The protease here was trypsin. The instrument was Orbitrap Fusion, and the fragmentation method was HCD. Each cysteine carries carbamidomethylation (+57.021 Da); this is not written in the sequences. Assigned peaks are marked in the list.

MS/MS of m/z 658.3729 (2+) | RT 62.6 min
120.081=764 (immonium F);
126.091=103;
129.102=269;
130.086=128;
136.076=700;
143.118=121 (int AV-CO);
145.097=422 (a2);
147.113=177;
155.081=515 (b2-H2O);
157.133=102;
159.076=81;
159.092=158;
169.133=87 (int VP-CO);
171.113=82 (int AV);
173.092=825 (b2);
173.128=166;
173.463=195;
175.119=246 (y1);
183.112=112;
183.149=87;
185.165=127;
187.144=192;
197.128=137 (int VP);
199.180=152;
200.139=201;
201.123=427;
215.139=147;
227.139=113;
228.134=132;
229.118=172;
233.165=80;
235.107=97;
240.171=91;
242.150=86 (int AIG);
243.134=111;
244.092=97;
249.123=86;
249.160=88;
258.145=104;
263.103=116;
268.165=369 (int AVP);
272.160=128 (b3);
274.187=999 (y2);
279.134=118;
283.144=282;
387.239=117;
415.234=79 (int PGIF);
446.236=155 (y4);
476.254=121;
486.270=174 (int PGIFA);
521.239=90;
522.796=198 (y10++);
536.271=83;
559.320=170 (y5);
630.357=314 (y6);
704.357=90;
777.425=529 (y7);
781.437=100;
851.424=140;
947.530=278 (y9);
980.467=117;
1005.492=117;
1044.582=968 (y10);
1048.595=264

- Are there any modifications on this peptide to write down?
  No, nothing to report.

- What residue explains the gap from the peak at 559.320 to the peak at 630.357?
  Observed difference: 71.037. Matching residue: alanine (A). Residue mass: 71.037.

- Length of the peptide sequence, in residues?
  The peptide has 13 residues.

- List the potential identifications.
  TAVPGIFAIGDVR (0.99)

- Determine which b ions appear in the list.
  b2 and b3.

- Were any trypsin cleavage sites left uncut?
  Zero missed sites.

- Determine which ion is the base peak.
  At m/z 274.187: y2, corresponding to the last 2 residues (VR), charge 1+.